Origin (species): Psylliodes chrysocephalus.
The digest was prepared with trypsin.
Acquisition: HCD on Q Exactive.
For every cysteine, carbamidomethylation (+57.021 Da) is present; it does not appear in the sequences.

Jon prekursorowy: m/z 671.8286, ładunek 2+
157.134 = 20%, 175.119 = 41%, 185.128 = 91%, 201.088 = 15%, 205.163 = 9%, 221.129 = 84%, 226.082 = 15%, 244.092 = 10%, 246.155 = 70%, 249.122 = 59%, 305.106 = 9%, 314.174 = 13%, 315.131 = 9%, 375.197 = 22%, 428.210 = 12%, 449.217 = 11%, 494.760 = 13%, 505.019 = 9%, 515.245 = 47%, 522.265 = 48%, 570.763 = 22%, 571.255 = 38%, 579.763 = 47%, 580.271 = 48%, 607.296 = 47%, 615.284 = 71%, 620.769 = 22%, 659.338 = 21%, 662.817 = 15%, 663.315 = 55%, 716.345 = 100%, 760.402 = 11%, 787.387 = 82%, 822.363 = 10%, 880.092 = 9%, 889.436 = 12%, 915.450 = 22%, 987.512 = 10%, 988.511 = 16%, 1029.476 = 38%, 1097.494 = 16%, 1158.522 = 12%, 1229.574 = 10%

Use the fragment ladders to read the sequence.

The precursor, m/z 671.8286 with charge state 2+, has neutral mass 1341.643 Da.

Reading the y ions from the C-terminus, with water plus a proton (19.018) as the start:
y1 175.119: +156.101 = R
y2 246.155: +71.036 = A
y3 375.197: +129.042 = E
y4 522.265: +147.068 = F
y5 659.338: +137.073 = H
y6 716.345: +57.007 = G
y7 787.387: +71.042 = A
y8 915.450: +128.063 = Q
y9 1029.476: +114.026 = N
y10 1158.522: +129.046 = E
y11 1229.574: +71.052 = A
The last y ion falls 113.08 short of MH+, which corresponds to L/I

From the N-terminus, the b series, with one proton (1.007) as its origin:
b2 185.128: +184.121 = tentatively A + L/I, order unknown
b3 314.174: +129.046 = E
b4 428.210: +114.036 = N
b(n) 1097.494: +669.284 = a gap (residues unknown)
Interval from the last b ion to the full peptide (MH+ less H2O): 227.15 = tentatively A + R, or K + V, or L/I + N, or Q + V, order unknown

The peptide that matches is IAENQAGHFEAR, with a calculated mass of 1341.643 Da. The ladders do not distinguish L from I.

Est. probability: 99%
Fragment matches: [(175.12, "y1"), (246.16, "y2"), (375.20, "y3"), (522.27, "y4"), (659.34, "y5"), (716.35, "y6"), (787.39, "y7"), (915.45, "y8"), (1029.48, "y9"), (515.25, "y9++"), (1158.52, "y10"), (579.76, "y10++"), (1229.57, "y11"), (615.28, "y11++"), (185.13, "b2"), (314.17, "b3"), (428.21, "b4"), (1097.49, "b10"), (449.22, "y8-H2O++"), (570.76, "y10-H2O++"), (571.26, "y10-NH3++"), (157.13, "a2"), (662.82, "p-H2O++"), (663.32, "p-NH3++"), (201.09, "AE internal"), (226.08, "EN-H2O internal"), (244.09, "EN internal"), (315.13, "AEN internal")]